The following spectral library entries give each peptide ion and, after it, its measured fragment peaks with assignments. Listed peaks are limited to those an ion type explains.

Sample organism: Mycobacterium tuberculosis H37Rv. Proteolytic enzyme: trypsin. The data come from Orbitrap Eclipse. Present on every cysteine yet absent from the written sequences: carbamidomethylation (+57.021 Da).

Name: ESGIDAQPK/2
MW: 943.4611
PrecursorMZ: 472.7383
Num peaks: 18
129.102 130 y1-H2O
130.086 46 y1-NH3
147.113 95 y1
187.072 54 internal DA
189.088 92 a2
199.072 99 b2-H2O
226.156 96 y2-H2O
244.166 999 y2
286.142 71 internal GID
354.215 73 y3-H2O
355.200 91 y3-NH3
408.211 50 y8^2
443.263 181 y4
484.208 81 b5-H2O
558.290 821 y5
671.384 90 y6
728.393 153 y7
815.423 86 y8
Confidence: almost certain

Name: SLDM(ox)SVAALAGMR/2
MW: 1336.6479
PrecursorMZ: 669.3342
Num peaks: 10
173.128 579 a2
175.119 489 y1
201.123 227 b2
316.153 213 b3
434.216 311 y4
618.334 352 y6
689.376 999 y7
788.441 369 y8
875.476 603 y9
1073.540 255 y11-CH4SO
Confidence: almost certain

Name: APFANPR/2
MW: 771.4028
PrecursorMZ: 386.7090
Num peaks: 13
120.081 267 F immonium
141.102 172 a2
158.092 93 y1-NH3
169.096 79 b2
175.119 695 y1
255.146 214 y2-NH3
272.172 248 y2
283.142 52 internal ANP
351.191 271 y6^2
369.190 110 b4-H2O
457.253 568 y4
604.321 999 y5
701.376 117 y6
Confidence: almost certain

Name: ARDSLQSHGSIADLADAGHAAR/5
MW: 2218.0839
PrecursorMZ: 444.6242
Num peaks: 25
110.071 320 H immonium
175.119 296 y1
227.629 318 y4^2
246.156 169 y2
256.141 263 y5^2
291.659 350 y6^2
317.193 414 y3
349.173 501 y7^2
384.692 458 y8^2
439.217 101 b8-H2O^2
448.223 256 b8^2
454.251 188 y4
476.735 563 b9^2
520.250 999 b10^2
543.291 102 b5
567.787 288 b11-H2O^2
576.791 202 b11^2
582.311 318 y6
612.313 133 b12^2
669.825 468 b13^2
671.347 219 b6
697.339 318 y7
740.366 113 b7-H2O
758.380 274 b7
768.373 142 y8
Confidence: almost certain